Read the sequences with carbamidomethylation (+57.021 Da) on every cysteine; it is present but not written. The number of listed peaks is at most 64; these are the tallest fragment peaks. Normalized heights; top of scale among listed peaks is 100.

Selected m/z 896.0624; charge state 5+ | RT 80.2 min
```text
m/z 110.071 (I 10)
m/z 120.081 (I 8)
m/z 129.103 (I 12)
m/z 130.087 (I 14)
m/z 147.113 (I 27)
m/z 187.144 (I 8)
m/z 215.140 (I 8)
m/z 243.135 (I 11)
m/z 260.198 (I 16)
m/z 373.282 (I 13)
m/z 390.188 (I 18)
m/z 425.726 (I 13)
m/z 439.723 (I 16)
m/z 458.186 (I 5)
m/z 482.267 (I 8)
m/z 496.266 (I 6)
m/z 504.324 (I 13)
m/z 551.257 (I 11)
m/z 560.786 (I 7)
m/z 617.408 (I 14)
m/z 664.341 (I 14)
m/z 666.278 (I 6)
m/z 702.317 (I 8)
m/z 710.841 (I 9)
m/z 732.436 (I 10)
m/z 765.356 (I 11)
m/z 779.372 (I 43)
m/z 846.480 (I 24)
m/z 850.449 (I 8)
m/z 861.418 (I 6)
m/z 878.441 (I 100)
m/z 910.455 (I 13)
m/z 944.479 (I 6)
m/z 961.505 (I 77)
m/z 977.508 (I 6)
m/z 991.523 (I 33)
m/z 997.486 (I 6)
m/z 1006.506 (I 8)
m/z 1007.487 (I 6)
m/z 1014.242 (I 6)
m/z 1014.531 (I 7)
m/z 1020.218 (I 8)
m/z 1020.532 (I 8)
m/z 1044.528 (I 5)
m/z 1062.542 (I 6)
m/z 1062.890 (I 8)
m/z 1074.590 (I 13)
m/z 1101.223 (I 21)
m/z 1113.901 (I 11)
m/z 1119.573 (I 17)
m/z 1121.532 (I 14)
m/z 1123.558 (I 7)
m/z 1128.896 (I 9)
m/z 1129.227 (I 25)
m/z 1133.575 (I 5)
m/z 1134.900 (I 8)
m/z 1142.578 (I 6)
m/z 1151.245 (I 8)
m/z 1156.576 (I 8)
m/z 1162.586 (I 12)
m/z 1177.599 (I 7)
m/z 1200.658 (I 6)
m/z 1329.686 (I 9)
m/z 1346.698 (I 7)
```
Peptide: LGEHNIDVLEGNEQFINAAKIITHPNFN(+0.98)GNTLDNDIMLIK [more likely than not, 75%]; or LGEHNIDVLEGNEQFINAAKIITHPN(+0.98)FNGNTLDNDIMLIK [less likely, 20%]
Positional isomers that this scan does not fully resolve.
Source protein: Trypsin (P00761); Position in protein: 58-97; Organism: Sus scrofa; Neutral mass: 4475.276 Da
Interpreted peaks, assuming the first: y1 (147.113); y2 (260.198); y3 (373.282); y3(2+) (187.144); y4 (504.324); y5 (617.408); y6 (732.436); y7 (846.480); y8 (961.505); y9 (1074.590); y12 (1346.698); y16(2+) (910.455); y28(3+) (1062.542); y30(3+) (1119.573); y31(3+) (1162.586); b5 (551.257); b6 (664.341); b7 (779.372); b7(2+) (390.188); b8 (878.441); b8(2+) (439.723); b9 (991.523); b9(2+) (496.266); b10(2+) (560.786); b11 (1177.599); b13(2+) (710.841); b18(2+) (997.486); b30(3+) (1101.223); b31(3+) (1134.900); y1-18 (129.103); y1-17 (130.087); y8-17 (944.479); y12-17 (1329.686); y20-18(2+) (1133.575); b8-17 (861.418); a8 (850.449); int(IT) (215.140); int(LE) (243.135); int(LDND) (458.186); immonium H (110.071); immonium F (120.081)

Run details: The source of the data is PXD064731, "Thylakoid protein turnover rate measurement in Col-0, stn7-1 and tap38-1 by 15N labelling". The sample was taken from Arabidopsis thaliana. Conditions of this sample: strain: Col-0; genotype: wild type; treatment: 15N metabolic labelling. The sample was digested using trypsin. The peptide ions were fragmented by HCD; the mass spectrometer was Orbitrap Exploris 240.